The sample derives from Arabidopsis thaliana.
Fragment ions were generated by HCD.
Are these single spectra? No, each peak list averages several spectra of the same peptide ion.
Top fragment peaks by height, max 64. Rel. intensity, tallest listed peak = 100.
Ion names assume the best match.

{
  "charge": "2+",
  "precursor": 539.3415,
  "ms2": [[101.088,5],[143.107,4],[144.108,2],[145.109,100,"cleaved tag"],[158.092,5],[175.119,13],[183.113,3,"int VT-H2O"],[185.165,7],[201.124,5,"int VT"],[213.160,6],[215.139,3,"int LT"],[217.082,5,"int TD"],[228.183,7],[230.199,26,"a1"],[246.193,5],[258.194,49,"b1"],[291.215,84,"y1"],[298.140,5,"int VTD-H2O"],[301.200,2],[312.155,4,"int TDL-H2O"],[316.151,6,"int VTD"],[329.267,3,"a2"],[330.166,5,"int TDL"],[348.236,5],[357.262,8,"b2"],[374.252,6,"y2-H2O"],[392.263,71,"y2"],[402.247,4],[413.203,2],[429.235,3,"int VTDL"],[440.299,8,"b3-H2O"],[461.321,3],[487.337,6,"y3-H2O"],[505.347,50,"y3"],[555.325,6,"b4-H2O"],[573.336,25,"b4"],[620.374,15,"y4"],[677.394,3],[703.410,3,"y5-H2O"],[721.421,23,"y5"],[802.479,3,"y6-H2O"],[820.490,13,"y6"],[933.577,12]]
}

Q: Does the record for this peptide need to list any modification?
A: Yes, an iTRAQ 4-plex tag on the N-terminus and an iTRAQ 4-plex tag on K7.

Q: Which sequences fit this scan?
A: [+144.1021]-LVTDLTK[+144.1021] (0.99)